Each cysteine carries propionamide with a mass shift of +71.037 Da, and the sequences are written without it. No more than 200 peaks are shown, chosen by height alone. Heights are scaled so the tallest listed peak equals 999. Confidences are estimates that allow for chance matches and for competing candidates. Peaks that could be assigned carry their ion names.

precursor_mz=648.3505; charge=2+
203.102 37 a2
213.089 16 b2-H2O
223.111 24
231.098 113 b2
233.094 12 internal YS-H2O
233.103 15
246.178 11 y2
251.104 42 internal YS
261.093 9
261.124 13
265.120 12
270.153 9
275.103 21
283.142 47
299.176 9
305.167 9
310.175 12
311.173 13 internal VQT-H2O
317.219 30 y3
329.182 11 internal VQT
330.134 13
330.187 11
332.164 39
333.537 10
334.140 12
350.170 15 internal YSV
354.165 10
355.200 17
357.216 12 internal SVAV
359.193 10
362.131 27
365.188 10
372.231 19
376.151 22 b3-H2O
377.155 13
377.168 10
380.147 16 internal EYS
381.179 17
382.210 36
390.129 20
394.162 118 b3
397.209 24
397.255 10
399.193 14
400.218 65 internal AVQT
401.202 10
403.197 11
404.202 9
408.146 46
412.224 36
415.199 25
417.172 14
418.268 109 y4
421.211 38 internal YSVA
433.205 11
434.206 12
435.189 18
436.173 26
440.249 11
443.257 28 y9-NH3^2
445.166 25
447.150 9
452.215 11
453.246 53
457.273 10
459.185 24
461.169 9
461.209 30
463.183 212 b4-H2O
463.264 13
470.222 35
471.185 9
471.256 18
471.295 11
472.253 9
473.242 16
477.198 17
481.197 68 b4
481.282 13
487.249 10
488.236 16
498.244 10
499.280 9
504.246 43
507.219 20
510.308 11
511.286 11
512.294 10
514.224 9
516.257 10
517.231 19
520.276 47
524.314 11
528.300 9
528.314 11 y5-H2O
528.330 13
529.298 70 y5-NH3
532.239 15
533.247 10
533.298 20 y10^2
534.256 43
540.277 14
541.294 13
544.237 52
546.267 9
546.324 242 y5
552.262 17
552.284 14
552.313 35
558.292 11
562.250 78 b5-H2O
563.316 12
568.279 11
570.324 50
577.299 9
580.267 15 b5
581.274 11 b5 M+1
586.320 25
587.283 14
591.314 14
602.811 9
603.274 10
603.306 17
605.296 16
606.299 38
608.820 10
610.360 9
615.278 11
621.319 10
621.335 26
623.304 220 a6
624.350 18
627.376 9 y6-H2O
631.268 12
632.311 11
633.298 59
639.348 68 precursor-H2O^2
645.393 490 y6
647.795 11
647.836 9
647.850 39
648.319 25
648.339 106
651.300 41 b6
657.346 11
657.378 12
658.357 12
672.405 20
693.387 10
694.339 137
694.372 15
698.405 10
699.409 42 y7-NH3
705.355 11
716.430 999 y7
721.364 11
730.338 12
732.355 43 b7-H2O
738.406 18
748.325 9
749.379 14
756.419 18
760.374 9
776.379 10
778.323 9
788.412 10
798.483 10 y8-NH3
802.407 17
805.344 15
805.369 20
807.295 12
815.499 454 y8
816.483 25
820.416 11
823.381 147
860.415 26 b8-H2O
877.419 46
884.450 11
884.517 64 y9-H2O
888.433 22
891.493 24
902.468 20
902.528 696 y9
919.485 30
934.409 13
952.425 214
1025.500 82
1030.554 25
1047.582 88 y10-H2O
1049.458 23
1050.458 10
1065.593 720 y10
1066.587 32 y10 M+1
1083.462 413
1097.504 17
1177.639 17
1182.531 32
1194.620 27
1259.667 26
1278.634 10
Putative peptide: TEYSVAVQTAVK
How sure: 0.99
Mods: none | Elemental formula: C57H94N14O20 | Calculated monoisotopic mass: 1294.6769 Da | Bonds covered: 9 of 11 | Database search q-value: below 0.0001 | Source protein: Phytanoyl-CoA hydroxylase-interacting protein (PHYHIP, Q92561) | Position in protein: 82-93 | Species: Homo sapiens

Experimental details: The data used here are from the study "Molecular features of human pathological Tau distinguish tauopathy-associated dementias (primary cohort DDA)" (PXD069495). The sample originates from Homo sapiens. Conditions of this sample: material: cerebral cortex; clinical group: chronic traumatic encephalopathy; extract: sarkosyl-insoluble fraction. The peptides come from proteins digested with trypsin. Instrument for these spectra: timsTOF Pro.